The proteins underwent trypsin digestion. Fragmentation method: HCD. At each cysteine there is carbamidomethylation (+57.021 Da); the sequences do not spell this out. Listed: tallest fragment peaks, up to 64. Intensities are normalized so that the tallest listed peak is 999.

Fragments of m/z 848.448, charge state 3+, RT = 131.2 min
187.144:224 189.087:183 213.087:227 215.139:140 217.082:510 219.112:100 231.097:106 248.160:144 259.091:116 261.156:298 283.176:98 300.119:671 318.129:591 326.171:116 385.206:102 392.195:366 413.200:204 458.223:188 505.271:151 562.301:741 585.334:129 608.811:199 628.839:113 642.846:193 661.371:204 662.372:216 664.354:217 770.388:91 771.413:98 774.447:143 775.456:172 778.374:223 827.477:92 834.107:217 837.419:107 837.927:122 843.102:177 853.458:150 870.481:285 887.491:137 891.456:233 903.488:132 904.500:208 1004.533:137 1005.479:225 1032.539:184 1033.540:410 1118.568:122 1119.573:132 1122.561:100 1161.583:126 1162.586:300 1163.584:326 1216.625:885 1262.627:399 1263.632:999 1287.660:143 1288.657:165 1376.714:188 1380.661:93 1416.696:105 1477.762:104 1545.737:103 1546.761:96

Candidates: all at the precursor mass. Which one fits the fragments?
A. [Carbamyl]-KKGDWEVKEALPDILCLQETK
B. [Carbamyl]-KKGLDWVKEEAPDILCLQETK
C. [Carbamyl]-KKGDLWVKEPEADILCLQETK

Best fit: B

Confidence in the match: 99%
What each peak is: y2 (248.160), b2-NH3 (283.176), int PDI (326.171), int KEEA (458.223), y4 (505.271), b5 (585.334), y10^2+ (608.811), b10^2+ (628.839), b11^2+ (664.354), b13^2+ (770.388), b6 (771.413), y6 (778.374), y14^2+ (837.419), y14^2+ 13C (837.927), b7-NH3 (853.458), b7 (870.481), y7 (891.456), y8 (1004.533), y9 (1119.573), y19^2+ (1122.561), y10 (1216.625), y11 (1287.660), y11 13C (1288.657), y12 (1416.696), y13 (1545.737)